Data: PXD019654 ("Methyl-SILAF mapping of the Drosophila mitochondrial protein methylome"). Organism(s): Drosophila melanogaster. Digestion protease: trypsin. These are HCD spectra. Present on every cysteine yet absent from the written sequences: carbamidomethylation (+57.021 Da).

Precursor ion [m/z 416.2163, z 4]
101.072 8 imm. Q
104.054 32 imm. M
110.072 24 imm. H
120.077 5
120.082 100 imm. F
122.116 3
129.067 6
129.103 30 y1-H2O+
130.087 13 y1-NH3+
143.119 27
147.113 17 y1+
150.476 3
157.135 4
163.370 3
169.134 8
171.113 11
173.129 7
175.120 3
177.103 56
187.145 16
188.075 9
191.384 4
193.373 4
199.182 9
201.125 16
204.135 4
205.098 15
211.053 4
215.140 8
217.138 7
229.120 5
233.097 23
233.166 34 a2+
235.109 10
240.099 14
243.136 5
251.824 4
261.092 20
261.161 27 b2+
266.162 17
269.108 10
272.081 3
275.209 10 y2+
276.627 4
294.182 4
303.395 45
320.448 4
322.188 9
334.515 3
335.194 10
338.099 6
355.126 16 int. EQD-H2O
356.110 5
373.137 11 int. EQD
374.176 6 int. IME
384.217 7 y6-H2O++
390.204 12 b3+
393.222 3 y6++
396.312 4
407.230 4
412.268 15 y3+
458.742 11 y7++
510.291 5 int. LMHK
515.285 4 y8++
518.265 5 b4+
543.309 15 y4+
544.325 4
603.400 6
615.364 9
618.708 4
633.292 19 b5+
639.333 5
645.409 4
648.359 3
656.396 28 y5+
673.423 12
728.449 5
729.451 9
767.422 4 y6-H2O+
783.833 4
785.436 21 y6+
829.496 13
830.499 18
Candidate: FLEQDIMELMHKK (prob. 99%)
Modified residues: none | Elemental formula: C74H120N18O21S2 | Calculated monoisotopic mass: 1660.8317 Da | Error: +2.6 ppm | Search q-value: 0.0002 | Residues the ladder does not order: F1-L2